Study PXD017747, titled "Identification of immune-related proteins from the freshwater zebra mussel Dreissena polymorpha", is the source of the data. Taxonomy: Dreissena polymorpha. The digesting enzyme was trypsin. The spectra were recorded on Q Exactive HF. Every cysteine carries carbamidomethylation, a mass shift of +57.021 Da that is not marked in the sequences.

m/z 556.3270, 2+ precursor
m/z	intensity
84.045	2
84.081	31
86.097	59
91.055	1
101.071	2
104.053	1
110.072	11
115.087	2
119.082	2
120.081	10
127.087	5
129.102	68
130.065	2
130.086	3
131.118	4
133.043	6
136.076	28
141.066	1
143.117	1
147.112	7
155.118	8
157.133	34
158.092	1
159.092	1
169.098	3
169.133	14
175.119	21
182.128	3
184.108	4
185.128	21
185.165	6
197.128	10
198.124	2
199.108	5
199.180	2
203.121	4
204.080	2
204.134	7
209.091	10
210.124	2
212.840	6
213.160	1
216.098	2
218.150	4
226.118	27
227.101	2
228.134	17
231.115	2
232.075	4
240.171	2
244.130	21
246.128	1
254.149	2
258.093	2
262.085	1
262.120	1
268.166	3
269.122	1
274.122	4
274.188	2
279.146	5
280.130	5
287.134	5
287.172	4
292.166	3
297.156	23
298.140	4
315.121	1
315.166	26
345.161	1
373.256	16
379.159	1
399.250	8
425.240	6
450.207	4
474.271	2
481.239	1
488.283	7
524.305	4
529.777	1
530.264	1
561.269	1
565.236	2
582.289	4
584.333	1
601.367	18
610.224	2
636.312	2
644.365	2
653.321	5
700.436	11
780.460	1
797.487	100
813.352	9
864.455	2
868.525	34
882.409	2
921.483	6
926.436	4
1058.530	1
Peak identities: {"175.119": "y1+", "274.188": "y2+", "373.256": "y3+", "488.283": "y4+", "601.367": "y5+", "700.436": "y6+", "797.487": "y7+", "399.250": "y7++", "868.525": "y8+", "244.130": "b2+", "315.166": "b3+", "158.092": "y1-NH3+", "780.460": "y7-NH3+", "226.118": "b2-H2O+", "227.101": "b2-NH3+", "297.156": "b3-H2O+", "298.140": "b3-NH3+", "287.172": "a3+", "169.098": "internal AP", "169.133": "internal PV-CO", "185.165": "internal VI-CO", "197.128": "internal PV", "213.160": "internal VI", "268.166": "internal APV", "425.240": "internal PVID", "524.305": "internal PVIDV", "84.081": "imm K-NH3", "86.097": "imm L/I"}
Best candidate: DKAPVIDVVR
ID confidence: 99%
Precursor error: -0.2 ppm | Bonds covered: 8 of 9 | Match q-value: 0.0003 | Species: Dreissena polymorpha